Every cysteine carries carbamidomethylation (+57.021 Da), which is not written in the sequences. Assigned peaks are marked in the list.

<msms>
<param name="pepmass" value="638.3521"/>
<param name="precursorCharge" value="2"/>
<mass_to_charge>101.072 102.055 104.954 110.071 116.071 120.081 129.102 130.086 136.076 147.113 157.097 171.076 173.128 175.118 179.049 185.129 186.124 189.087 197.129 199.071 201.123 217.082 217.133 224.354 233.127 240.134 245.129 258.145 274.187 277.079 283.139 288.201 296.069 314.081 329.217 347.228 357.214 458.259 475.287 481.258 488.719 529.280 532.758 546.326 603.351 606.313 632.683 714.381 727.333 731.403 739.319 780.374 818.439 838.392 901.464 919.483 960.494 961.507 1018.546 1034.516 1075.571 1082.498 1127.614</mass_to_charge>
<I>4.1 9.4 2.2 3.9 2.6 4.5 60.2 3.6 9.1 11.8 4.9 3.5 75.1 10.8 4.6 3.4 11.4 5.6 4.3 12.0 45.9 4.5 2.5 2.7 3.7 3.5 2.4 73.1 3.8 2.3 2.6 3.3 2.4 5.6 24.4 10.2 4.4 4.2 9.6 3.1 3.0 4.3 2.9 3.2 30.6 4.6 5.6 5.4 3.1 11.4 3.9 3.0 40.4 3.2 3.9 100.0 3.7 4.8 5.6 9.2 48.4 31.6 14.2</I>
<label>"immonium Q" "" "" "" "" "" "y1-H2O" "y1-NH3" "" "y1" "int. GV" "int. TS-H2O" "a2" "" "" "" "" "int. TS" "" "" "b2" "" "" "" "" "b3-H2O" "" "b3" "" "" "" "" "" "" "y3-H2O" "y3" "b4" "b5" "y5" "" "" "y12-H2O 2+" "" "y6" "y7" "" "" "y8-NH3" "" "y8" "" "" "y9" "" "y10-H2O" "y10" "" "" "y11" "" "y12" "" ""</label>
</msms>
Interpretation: SLGVTSQGAGASLK
Probability: 90%
Monoisotopic mass: 1274.6830 Da
From protein: Fatty acid synthase subunit alpha (SMACR_00841, A0A8S8ZM27)
Position in protein: 1356-1369

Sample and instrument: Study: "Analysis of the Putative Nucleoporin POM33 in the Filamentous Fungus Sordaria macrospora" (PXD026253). Sample: Sordaria macrospora. The protease here was trypsin. Measurements were performed with Q Exactive HF as the instrument. The peak lists were processed by MaxQuant, which moves fragments of known charge to their 1+ m/z.